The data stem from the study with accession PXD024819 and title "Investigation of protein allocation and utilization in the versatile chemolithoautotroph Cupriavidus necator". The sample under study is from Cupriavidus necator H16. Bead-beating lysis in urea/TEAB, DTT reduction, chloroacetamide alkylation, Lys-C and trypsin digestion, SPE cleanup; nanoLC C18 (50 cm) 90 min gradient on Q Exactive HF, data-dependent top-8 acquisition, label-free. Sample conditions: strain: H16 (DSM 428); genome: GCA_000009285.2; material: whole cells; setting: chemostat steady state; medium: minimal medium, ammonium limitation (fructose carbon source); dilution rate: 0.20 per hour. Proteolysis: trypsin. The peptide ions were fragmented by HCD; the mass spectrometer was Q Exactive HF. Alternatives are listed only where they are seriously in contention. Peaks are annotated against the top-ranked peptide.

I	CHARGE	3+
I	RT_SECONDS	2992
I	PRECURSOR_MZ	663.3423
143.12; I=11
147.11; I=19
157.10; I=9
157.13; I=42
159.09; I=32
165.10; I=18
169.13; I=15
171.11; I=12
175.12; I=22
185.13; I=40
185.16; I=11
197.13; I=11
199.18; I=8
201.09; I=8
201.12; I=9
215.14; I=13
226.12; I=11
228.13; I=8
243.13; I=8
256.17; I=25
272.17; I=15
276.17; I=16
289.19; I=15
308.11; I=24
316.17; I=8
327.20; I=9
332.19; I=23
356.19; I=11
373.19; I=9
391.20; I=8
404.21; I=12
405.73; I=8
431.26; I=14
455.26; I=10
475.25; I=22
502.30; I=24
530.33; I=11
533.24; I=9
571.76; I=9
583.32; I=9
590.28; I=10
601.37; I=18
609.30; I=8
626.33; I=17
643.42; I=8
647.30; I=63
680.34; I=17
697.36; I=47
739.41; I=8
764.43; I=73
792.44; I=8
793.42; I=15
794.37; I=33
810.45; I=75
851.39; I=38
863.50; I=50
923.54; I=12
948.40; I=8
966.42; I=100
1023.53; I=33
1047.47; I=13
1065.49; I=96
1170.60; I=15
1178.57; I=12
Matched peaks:
- 966.42: y10
- 1065.49: y11
- 810.45: b9
- 647.30: y7
- 697.36: b8
- 157.13: a2
- 185.13: b2
- 851.39: y9
- 794.37: y8
- 256.17: b3
- 475.25: y5
- 147.11: y1
- 680.34: b8-NH3
- 289.19: y3
- 793.42: b9-NH3
- 1047.47: y11-H2O
- 404.21: y4
- 923.54: b10
- 1178.57: y12
- 356.19: GANI internal
- 590.28: y6
- 455.26: b5
- 201.12: y2-NH3
- 327.20: b4
- 583.32: b7
- 533.24: y11^2
- 792.44: b9-H2O
- 228.13: NI internal
- 948.40: y10-H2O
Proposed peptides: {"ALAAQGANIIVN[+0.9840]GFGDADAAK": "99%"}
PTMs: deamidation on N12
Elemental formula: C86H138N24O30
Mass error: +2.0 ppm
Intensity explained: 57%
Backbone bonds with an ion: 17 of 20
Protein match: D-beta-hydroxybutyrate dehydrogenase (hbdH1, Q9X6U2)
Position in protein: 23-43
Neutral mass: 1987.005 Da